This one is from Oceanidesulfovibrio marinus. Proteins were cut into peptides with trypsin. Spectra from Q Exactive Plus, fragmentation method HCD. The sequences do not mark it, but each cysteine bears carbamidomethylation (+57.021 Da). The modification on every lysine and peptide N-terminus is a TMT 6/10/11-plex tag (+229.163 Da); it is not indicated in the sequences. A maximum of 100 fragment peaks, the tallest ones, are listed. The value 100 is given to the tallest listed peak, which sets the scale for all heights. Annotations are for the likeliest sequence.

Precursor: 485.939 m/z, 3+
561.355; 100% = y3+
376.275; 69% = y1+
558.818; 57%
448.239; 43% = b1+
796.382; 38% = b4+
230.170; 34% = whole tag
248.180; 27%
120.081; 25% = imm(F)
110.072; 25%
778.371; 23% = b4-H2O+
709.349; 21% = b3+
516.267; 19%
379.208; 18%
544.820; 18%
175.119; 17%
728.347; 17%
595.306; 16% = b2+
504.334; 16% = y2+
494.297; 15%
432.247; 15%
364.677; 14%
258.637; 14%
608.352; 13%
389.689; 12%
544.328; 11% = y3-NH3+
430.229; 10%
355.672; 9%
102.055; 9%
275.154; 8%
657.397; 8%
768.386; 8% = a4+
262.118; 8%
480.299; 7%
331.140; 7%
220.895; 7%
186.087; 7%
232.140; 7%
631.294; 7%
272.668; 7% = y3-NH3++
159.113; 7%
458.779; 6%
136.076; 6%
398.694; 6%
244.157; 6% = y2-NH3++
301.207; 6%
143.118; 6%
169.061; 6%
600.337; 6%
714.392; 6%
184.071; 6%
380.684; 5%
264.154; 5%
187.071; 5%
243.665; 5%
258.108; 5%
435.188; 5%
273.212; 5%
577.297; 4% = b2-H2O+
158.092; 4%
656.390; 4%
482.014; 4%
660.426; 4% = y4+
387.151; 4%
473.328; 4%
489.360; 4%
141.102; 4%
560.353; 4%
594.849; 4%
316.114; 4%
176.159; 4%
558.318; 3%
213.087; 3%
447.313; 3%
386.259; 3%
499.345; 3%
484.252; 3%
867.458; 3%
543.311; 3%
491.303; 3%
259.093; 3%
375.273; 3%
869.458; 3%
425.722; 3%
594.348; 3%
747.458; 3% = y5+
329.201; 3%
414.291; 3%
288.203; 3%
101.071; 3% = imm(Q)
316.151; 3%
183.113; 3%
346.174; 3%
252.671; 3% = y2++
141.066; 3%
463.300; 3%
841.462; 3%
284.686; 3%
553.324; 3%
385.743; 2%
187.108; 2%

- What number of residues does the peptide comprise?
  Residue count: 8.

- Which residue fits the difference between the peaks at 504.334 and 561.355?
  The two peaks differ by 57.021; this matches glycine (G), residue mass 57.021.

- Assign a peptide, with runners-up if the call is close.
  W[Dioxidation]FNSVGQK
Reliability: 90%

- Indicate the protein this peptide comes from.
  Alcohol dehydrogenase (DQK91_04400, A0A6P1ZLB7), residues 344 to 351.

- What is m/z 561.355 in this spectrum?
  m/z 561.355 is y3+: the last 3 residues (GQK), charge 1+.

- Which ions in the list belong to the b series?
  b1, b2, b3 and b4.